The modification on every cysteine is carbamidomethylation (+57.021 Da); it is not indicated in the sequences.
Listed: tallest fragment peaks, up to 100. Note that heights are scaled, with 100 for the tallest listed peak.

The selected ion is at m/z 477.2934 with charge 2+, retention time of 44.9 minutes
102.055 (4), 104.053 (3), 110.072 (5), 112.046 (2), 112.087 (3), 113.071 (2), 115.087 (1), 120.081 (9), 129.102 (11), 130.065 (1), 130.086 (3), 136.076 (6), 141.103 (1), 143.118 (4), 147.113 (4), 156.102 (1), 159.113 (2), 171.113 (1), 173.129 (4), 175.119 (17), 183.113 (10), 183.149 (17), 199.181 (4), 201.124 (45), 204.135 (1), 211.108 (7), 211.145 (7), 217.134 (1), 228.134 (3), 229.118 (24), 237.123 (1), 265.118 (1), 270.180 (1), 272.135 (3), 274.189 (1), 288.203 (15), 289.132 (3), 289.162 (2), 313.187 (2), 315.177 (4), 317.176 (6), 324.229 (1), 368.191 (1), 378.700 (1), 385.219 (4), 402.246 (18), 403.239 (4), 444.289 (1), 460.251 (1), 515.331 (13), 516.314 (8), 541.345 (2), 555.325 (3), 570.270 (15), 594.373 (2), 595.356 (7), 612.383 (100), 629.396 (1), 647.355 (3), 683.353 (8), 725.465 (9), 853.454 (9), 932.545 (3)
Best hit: EVIPILNR
Confidence in the match: very high
Not ruled out: none found
Modifications: none | Precursor mass error: +1.8 ppm | Explained intensity: 62% | Protein match: Adenylate/guanylate cyclase catalytic (TPE_0561, S5ZKH3) | Position in protein: 565-572 | Order not fixed by the main ion series: E1-V2
Fragment ions:
ion	m/z
a1	102.055
imm(R-NH3)	112.087
y1	175.119
internal IP-CO	183.149
a2	201.124
b2-H2O	211.108
internal IP	211.145
internal LN	228.134
b2	229.118
y2-NH3	272.135
y2	289.162
internal IPI	324.229
y3-NH3	385.219
y3	402.246
y4	515.331
y5-NH3	595.356
y5	612.383
y6	725.465

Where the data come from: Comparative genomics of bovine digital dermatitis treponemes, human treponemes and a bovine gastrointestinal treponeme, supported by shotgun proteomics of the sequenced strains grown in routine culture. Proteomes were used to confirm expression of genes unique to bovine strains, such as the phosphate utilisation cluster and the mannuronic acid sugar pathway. Conditions of this sample: organism: Treponema pedis; material: cell pellet. Protease used: trypsin. The mass spectrometer used for acquisition was Q Exactive.